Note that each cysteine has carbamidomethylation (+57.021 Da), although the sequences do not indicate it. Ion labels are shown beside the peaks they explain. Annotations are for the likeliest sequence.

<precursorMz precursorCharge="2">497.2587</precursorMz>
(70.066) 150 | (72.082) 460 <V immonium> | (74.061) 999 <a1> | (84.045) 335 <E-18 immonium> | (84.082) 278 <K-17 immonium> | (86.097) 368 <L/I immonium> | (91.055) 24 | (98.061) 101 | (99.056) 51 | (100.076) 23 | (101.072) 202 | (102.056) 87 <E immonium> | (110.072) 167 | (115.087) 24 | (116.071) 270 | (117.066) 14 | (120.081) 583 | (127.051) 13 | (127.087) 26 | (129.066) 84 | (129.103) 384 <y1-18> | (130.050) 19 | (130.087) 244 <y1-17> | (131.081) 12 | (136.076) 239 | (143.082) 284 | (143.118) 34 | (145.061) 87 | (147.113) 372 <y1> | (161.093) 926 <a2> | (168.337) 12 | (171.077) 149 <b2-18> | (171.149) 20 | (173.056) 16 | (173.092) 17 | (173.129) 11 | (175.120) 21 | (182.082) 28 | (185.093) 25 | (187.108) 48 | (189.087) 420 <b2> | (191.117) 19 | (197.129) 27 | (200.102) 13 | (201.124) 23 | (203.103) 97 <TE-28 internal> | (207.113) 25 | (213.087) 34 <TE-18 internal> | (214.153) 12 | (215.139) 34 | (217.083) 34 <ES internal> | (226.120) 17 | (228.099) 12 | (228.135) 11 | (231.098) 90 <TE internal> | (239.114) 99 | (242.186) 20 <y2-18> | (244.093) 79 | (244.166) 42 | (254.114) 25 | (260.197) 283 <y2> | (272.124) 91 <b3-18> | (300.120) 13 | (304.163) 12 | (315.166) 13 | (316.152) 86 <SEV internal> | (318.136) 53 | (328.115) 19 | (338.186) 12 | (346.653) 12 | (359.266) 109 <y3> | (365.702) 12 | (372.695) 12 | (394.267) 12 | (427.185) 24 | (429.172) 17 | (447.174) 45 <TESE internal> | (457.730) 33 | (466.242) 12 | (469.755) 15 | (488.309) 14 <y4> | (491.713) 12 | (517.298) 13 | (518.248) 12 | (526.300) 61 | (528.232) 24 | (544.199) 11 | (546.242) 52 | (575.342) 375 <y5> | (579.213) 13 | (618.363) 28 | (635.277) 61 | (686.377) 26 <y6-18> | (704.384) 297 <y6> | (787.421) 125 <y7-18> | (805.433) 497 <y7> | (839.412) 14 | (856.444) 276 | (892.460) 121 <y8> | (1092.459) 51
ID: TSTESEVLK (secure, 99%)
Modified residues: none
Calculated monoisotopic mass: 992.5026 Da
Share of listed intensity explained: 65%
Bond coverage: 8 of 8
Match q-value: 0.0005
Protein: C-1-tetrahydrofolate synthase, cytoplasmic (Mthfd1, Q922D8)
Organism: Mus musculus
Residues whose order the peaks leave open: none

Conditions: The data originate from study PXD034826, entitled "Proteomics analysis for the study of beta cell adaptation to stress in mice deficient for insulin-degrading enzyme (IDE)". Species of origin: Mus musculus. Sample conditions: strain: NOD; material: pancreatic islets. Cleavage enzyme: trypsin. The data come from timsTOF. Processing: isotope clusters collapsed and converted to charge 1; other peaks left as measured.